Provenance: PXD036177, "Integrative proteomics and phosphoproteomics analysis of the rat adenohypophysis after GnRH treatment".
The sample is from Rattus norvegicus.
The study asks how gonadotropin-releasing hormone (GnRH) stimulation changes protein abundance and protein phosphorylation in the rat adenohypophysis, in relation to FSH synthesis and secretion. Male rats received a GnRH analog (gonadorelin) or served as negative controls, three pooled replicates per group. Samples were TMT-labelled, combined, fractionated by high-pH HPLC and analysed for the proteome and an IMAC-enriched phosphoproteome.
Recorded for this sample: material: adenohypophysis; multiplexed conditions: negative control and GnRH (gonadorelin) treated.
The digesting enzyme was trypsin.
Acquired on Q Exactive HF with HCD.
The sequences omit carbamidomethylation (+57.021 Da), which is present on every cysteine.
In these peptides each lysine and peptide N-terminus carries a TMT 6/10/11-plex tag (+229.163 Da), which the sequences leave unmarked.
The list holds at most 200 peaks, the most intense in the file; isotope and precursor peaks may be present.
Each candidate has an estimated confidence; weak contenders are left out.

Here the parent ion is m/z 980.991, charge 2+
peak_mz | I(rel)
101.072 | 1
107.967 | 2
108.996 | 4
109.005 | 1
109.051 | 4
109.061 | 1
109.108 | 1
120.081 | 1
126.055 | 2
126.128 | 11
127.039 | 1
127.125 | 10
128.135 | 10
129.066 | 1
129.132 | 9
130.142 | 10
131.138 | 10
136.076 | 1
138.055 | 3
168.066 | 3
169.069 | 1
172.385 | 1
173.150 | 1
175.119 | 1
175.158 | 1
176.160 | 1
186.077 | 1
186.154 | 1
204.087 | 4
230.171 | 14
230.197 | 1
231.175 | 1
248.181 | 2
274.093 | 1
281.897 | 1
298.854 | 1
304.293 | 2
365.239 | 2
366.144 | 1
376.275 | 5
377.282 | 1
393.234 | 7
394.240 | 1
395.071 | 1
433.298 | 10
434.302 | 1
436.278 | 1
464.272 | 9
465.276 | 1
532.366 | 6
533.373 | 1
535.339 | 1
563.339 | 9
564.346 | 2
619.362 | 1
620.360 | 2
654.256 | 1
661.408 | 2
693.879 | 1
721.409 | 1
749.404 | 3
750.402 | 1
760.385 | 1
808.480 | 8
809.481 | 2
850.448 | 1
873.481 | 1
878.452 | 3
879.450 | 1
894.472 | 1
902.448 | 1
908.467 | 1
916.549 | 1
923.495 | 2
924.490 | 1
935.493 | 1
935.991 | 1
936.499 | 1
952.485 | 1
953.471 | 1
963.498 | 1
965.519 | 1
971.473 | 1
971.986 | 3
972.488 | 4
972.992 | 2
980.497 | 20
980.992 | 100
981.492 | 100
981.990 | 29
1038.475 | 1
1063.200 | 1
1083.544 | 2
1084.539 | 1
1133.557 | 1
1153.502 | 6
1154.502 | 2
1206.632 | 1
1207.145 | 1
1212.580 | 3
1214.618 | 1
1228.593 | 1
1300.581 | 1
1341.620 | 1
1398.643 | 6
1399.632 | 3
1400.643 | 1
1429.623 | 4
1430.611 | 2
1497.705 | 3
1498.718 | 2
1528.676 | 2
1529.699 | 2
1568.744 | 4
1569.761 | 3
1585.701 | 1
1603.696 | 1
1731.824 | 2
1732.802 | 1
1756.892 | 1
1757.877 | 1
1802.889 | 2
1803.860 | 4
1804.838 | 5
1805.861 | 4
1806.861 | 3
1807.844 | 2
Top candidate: YAVGEECDFEVGK 99%
Modified residues: only the fixed ones
Calculated mass: 1959.9654 Da
Share of listed intensity explained: 80%
From protein: Tyrosine-protein kinase BAZ1B (Baz1b, A6J0E2)
Taxon: Rattus norvegicus
Measured neutral mass: 1959.967 Da
Fragment annotation:
120.081: F immonium
126.128: reporter
127.125: reporter
128.135: reporter
129.132: reporter
130.142: reporter
131.138: reporter
136.076: Y immonium
230.171: tag ion
231.175: tag ion iso1
365.239: a1
376.275: y1
377.282: y1 iso1
393.234: b1
394.240: b1 iso1
433.298: y2
434.302: y2 iso1
436.278: a2
464.272: b2
465.276: b2 iso1
532.366: y3
533.373: y3 iso1
535.339: a3
563.339: b3
564.346: b3 iso1
620.360: b4
661.408: y4
721.409: a5
749.404: b5
750.402: b5 iso1
808.480: y5
809.481: y5 iso1
850.448: a6
878.452: b6
879.450: b6 iso1
923.495: y6
924.490: y6 iso1
971.986: prec-H2O++
972.488: prec-H2O++ iso1
972.992: prec-H2O++ iso2
980.992: prec++
981.492: prec++ iso1
981.990: prec++ iso2
1038.475: b7
1083.544: y7
1084.539: y7 iso1
1153.502: b8
1154.502: b8 iso1
1212.580: y8
1300.581: b9
1341.620: y9
1398.643: y10
1429.623: b10
1497.705: y11
1498.718: y11 iso1
1528.676: b11
1568.744: y12
1585.701: b12